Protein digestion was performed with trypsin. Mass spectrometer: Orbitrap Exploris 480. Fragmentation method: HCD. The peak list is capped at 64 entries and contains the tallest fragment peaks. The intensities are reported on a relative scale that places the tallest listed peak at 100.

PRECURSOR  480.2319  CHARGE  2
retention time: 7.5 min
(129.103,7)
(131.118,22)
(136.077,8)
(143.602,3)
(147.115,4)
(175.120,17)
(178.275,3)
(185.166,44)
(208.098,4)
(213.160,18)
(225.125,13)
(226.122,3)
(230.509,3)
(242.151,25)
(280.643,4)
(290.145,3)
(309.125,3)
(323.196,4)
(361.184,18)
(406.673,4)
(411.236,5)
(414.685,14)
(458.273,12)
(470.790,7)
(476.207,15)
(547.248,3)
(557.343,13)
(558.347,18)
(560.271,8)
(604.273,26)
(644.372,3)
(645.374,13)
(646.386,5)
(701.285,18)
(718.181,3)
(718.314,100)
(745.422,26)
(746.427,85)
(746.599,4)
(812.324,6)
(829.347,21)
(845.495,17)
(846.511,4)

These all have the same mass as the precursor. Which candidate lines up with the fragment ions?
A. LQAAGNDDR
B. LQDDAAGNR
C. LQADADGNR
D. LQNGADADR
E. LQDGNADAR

Answer: D, LQNGADADR.

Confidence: 0.99
Peak annotations: y1 at 175.120; b2-NH3 at 225.125; b2 at 242.151; y2 at 290.145; y3 at 361.184; y8-H2O²⁺ at 414.685; y4 at 476.207; y5 at 547.248; y6 at 604.273; y7-NH3 at 701.285; y7 at 718.314; y8-NH3 at 829.347